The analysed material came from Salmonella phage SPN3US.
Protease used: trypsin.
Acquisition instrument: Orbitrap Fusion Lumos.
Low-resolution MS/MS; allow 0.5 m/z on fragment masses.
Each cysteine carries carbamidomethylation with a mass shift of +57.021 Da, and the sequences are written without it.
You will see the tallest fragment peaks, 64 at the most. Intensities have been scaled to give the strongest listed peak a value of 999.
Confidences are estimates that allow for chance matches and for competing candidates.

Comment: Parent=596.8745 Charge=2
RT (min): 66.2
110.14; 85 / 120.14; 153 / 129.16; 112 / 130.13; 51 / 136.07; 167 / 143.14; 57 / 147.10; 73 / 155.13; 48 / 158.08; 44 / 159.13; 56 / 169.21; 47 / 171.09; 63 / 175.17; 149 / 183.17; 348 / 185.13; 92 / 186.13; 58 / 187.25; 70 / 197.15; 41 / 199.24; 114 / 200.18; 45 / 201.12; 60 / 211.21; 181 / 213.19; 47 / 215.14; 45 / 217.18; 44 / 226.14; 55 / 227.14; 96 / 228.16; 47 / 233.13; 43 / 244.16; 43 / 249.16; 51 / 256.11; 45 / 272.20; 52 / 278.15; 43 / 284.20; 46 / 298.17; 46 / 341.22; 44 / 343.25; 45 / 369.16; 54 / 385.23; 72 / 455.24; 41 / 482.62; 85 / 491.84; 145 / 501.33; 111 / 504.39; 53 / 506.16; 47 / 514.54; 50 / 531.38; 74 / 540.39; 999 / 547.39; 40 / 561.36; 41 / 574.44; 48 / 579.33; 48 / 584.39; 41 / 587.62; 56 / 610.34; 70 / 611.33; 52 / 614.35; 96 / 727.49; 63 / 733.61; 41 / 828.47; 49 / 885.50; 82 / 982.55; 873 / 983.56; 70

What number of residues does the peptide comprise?
Number of residues: 12.

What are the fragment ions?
{"540.39": "y11++", "982.55": "y10", "183.17": "a2", "211.21": "b2", "175.17": "y1", "491.84": "y10++", "501.33": "y5", "614.35": "y6", "885.50": "y9", "983.56": "y10 isotope", "727.49": "y7", "828.47": "y8", "579.33": "b6", "158.08": "y1-NH3", "561.36": "b6-H2O"}

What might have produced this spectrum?
LPPGTIIGAVVR
Certainty: 99%

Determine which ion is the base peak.
Ion y11++ is the peak at m/z 540.39: the last 11 residues (PPGTIIGAVVR), charge 2+.

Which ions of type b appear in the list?
b2 and b6.

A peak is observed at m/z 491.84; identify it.
The ion y10++ gives the peak at m/z 491.84; it corresponds to the last 10 residues (PGTIIGAVVR), charge 2+.

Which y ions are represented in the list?
y1, y5, y6, y7, y8, y9, y10 and y11.